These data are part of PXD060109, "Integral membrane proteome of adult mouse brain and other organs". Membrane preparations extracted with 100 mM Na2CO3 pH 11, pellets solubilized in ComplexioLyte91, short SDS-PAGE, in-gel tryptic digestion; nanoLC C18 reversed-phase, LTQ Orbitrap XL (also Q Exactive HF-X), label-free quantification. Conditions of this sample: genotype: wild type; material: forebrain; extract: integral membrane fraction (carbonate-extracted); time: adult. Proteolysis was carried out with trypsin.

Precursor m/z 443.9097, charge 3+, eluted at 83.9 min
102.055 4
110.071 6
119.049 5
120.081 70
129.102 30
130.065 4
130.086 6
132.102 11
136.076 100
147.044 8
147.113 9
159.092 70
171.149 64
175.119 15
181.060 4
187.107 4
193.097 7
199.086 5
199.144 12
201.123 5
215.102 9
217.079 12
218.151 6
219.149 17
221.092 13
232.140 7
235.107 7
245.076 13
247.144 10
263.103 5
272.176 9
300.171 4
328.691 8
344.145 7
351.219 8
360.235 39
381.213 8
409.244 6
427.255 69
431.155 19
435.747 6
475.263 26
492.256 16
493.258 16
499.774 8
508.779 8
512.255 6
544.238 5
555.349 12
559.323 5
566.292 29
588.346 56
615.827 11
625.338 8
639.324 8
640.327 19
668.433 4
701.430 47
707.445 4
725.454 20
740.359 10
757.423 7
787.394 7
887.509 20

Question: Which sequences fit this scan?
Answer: VVDEWLLDKGR (0.99)

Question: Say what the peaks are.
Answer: 102.055 = E immonium | 159.092 = W immonium | 171.149 = a2 | 175.119 = y1 | 199.144 = b2 | 232.140 = y2 | 344.145 = internal VDE | 351.219 = y6++ | 360.235 = y3 | 431.155 = internal DEW | 435.747 = y7-NH3++ | 475.263 = y4 | 499.774 = y8-H2O++ | 508.779 = y8++ | 544.238 = internal DEWL | 566.292 = y9++ | 588.346 = y5 | 615.827 = y10++ | 701.430 = y6 | 887.509 = y7
Apparently also in the isolation window: YGLKPPTL (2+, m/z 444.76): 132.102 = y1 | 221.092 = b2 | 427.255 = y4 | 555.349 = y5 | 559.323 = b5 | 668.433 = y6 | 725.454 = y7 | 757.423 = b7